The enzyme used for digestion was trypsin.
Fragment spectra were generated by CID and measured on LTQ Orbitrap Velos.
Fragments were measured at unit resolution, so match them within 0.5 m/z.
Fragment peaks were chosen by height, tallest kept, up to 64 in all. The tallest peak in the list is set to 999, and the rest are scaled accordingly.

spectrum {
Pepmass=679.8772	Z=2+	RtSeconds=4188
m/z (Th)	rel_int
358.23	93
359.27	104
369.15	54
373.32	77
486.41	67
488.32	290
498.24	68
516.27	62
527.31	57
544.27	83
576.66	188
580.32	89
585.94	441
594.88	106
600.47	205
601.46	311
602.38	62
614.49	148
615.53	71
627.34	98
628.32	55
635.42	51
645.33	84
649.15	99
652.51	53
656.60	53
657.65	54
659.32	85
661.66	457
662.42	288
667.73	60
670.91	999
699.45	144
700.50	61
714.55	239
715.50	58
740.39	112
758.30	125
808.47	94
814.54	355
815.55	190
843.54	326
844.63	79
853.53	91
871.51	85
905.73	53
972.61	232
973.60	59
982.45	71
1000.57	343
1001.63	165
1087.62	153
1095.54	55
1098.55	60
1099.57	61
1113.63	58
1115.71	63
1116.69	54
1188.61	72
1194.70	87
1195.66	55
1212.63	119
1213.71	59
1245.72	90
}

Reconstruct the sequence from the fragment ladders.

With a charge of 2+, the precursor at m/z 679.8772 amounts to 1357.740 Da as a neutral molecule.

y ladder, read from the C-terminal end, beginning with water plus a proton (19.018):
y 359.27: +340.25 = residues left unassigned
y 488.32: +129.05 = E
y 601.46: +113.14 = L/I
y 714.55: +113.09 = L/I
y 843.54: +128.99 = E
y 972.61: +129.07 = E
y 1087.62: +115.01 = D
y 1188.61: +100.99 = T
y 1245.72: +57.11 = G
The last y ion falls 113.03 short of MH+, which corresponds to L/I

b series | from N-terminus | start H+ (1.007):
b 516.27: +515.26 = residues left unassigned
b 645.33: +129.06 = E
b 758.30: +112.97 = L/I
b 871.51: +113.21 = L/I
b 1000.57: +129.06 = E
b 1113.63: +113.06 = L/I
b 1212.63: +99.00 = V
The last b ion falls 128.11 short of MH+ minus water, which corresponds to K/Q

The matched sequence, LGTDEELLELVK, has a theoretical mass of 1357.734 Da. Telling L from I or K from Q takes more than these masses.

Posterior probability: 99%
Explained peaks:
* 670.91 = precursor-H2O^2+
* 585.94 = y(10)-H2O^2+
* 1000.57 = b(9)
* 843.54 = y(7)
* 601.46 = y(5)
* 488.32 = y(4)
* 714.55 = y(6)
* 972.61 = y(8)
* 1001.63 = b(9) M+1
* 1087.62 = y(9)
* 614.49 = y(11)-H2O^2+
* 758.30 = b(7)
* 1212.63 = b(11)
* 740.39 = b(7)-H2O
* 594.88 = y(10)^2+
* 359.27 = y(3)
* 627.34 = b(6)-H2O
* 358.23 = y(6)^2+
* 853.53 = b(8)-H2O
* 1245.72 = y(11)
* 1194.70 = b(11)-H2O
* 871.51 = b(8)
* 645.33 = b(6)
* 544.27 = y(9)^2+
* 844.63 = y(7) M+1
* 1188.61 = y(10)
* 982.45 = b(9)-H2O
* 498.24 = b(5)-H2O
* 602.38 = y(5) M+1
* 516.27 = b(5)
* 973.60 = y(8) M+1
* 1213.71 = b(11) M+1
* 715.50 = y(6) M+1
* 1113.63 = b(10)
* 1095.54 = b(10)-H2O
* 369.15 = b(4)-H2O